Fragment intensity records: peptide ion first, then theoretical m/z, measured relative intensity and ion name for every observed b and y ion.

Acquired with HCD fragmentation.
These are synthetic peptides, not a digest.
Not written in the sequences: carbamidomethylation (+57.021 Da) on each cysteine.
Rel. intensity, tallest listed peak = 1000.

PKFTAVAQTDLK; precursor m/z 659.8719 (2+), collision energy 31
147.113 (378) y1
226.155 (784) b2
260.197 (324) y2
373.223 (378) b3
375.224 (108) y3
474.271 (54) b4
476.271 (135) y4
530.277 (54) b10++
545.308 (108) b5
604.330 (81) y5
611.346 (297) y11++
644.377 (162) b6
675.367 (270) y6
774.436 (216) y7
845.473 (297) y8
946.520 (514) y9
1059.547 (135) b10
1093.589 (1000) y10
1172.631 (81) b11

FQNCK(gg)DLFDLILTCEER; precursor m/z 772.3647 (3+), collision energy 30
175.119 (50) y1
276.134 (120) b2
304.162 (50) y2
347.645 (20) y5++
390.177 (30) b3
404.187 (40) y6++
433.204 (40) y3
460.729 (20) y7++
510.732 (30) b7++
550.208 (20) b4
584.266 (20) b8++
593.235 (190) y4
641.780 (240) b9++
694.282 (610) y5
698.322 (160) b10++
754.864 (20) b11++
792.346 (20) b5
807.367 (1000) y6
907.373 (50) b6
920.451 (380) y7
963.458 (40) y14++
1020.457 (100) b7
1033.535 (110) y8
1148.562 (130) y9
1167.525 (30) b8
1282.552 (60) b9
1295.630 (50) y10
1395.636 (40) b10

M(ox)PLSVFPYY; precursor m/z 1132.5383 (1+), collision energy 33
245.095 (590) b2
345.145 (230) y2
358.180 (1000) b3
442.197 (840) y3
445.212 (480) b4
544.280 (360) b5
589.266 (730) y4
691.348 (330) b6

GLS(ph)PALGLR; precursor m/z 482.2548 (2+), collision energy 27
171.113 (130) b2
175.119 (50) y1
288.203 (30) y2
313.703 (370) y6++
338.111 (290) b3
345.224 (270) y3
397.202 (20) y7++
458.309 (490) y4
506.201 (20) b5
529.346 (260) y5
626.398 (1000) y6
793.397 (150) y7

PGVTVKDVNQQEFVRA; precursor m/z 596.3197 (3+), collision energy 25
155.081 (1000) b2
246.156 (412) y2
254.150 (706) b3
345.224 (235) y3
349.198 (118) b7++
355.198 (235) b4
375.201 (118) y6++
398.732 (118) b8++
439.230 (177) y7++
454.266 (235) b5
455.753 (177) b9++
492.293 (588) y4
496.251 (118) y8++
519.783 (294) b10++
583.812 (177) b11++
621.336 (647) y5
648.333 (118) b12++
667.347 (177) y11++
716.881 (118) y12++
749.394 (353) y6
767.405 (471) y13++
796.456 (59) b8
816.939 (235) y14++
845.450 (588) y15++
877.453 (118) y7
910.499 (118) b9

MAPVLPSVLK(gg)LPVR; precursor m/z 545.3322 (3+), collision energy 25
175.119 (34) y1
186.124 (17) y3++
203.085 (310) b2
242.666 (17) y4++
363.735 (138) y5++
371.240 (414) y3
399.206 (34) b4
420.277 (241) y6++
484.324 (379) y4
512.290 (69) b5
561.853 (362) y9++
618.395 (310) y10++
667.930 (34) y11++
716.456 (1000) y12++
726.462 (259) y5
751.974 (155) y13++
795.443 (34) b8
839.546 (138) y6
938.615 (34) y7
1025.647 (34) y8
1122.699 (327) y9
1235.783 (17) y10

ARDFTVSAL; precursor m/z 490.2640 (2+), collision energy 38
132.102 (1000) y1
203.139 (470) y2
228.146 (100) b2
290.171 (40) y3
296.148 (40) b5++
343.172 (250) b3
389.198 (30) b7++
490.241 (210) b4
591.289 (830) b5
690.357 (340) b6
777.389 (450) b7
848.426 (150) b8

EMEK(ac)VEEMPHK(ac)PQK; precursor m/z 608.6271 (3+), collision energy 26
147.113 (60) y1
261.090 (50) b2
340.198 (50) y5++
372.224 (160) y3
388.724 (170) y6++
390.133 (40) b3
454.245 (160) y7++
518.766 (140) y8++
542.330 (60) y4
583.287 (790) y9++
632.821 (1000) y10++
659.307 (20) b5
679.389 (40) y5
717.874 (340) y11++
776.441 (290) y6
782.395 (320) y12++
847.916 (40) y13++
907.482 (60) y7
1036.524 (50) y8
1165.567 (40) y9
1264.635 (20) y10

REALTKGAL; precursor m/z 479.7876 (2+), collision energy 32
132.102 (340) y1
203.139 (180) y2
260.160 (90) y3
286.151 (40) b2
350.211 (60) b6++
357.188 (110) b3
378.722 (730) b7++
388.255 (160) y4
414.240 (1000) b8++
470.272 (510) b4
489.303 (60) y5
571.320 (870) b5
699.415 (820) b6
756.436 (220) b7
827.473 (60) b8

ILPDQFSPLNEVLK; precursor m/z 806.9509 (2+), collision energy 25
147.113 (10) y1
227.175 (40) b2
260.197 (10) y2
587.827 (10) y10++
693.867 (1000) y12++
714.382 (10) b6
750.409 (50) y13++
812.488 (80) y7
899.520 (80) y8
1046.588 (60) y9
1174.647 (20) y10
1289.674 (20) y11
1386.726 (70) y12